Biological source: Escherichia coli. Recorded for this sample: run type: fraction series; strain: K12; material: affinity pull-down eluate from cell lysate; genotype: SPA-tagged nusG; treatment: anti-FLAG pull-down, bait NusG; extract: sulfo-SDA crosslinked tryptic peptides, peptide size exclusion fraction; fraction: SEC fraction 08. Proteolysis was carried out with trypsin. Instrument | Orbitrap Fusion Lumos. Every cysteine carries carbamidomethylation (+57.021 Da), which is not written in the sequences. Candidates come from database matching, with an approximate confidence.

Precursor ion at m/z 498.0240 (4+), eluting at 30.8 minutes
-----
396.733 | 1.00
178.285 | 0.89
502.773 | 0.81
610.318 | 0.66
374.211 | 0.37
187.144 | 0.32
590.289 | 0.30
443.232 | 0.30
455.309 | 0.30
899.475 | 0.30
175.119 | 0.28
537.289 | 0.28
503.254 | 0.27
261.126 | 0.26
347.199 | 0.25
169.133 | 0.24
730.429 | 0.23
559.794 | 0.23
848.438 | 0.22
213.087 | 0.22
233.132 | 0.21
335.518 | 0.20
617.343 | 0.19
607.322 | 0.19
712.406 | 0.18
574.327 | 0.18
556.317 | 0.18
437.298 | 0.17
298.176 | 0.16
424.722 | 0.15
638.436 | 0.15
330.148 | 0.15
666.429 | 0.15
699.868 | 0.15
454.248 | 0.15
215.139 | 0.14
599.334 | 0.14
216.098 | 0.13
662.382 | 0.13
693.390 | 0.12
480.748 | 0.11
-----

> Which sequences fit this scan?
  M[+15.9949]ILSLPVTNPDVPHAGRR (confidence 99%)

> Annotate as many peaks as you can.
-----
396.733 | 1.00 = y7(2+)
178.285 | 0.89 = unassigned
502.773 | 0.81 = y9(2+)
610.318 | 0.66 = y11(2+)
374.211 | 0.37 = b3
187.144 | 0.32 = unassigned
590.289 | 0.30 = unassigned
443.232 | 0.30 = b4-H2O
455.309 | 0.30 = unassigned
899.475 | 0.30 = b17-NH3(2+)
175.119 | 0.28 = y1
537.289 | 0.28 = unassigned
503.254 | 0.27 = unassigned
261.126 | 0.26 = b2
347.199 | 0.25 = y6(2+)
169.133 | 0.24 = unassigned
730.429 | 0.23 = unassigned
559.794 | 0.23 = y10(2+)
848.438 | 0.22 = unassigned
213.087 | 0.22 = internal PD
233.132 | 0.21 = a2
335.518 | 0.20 = y9(3+)
617.343 | 0.19 = unassigned
607.322 | 0.19 = unassigned
712.406 | 0.18 = unassigned
574.327 | 0.18 = b5
556.317 | 0.18 = b5-H2O
437.298 | 0.17 = unassigned
298.176 | 0.16 = internal SLP
424.722 | 0.15 = unassigned
638.436 | 0.15 = unassigned
330.148 | 0.15 = unassigned
666.429 | 0.15 = unassigned
699.868 | 0.15 = y13-NH3(2+)
454.248 | 0.15 = y8(2+)
215.139 | 0.14 = unassigned
599.334 | 0.14 = unassigned
216.098 | 0.13 = internal TN
662.382 | 0.13 = unassigned
693.390 | 0.12 = y6
480.748 | 0.11 = unassigned
-----

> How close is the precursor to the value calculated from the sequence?
Since the calculated m/z is 498.0229, the error works out to +2.2 ppm.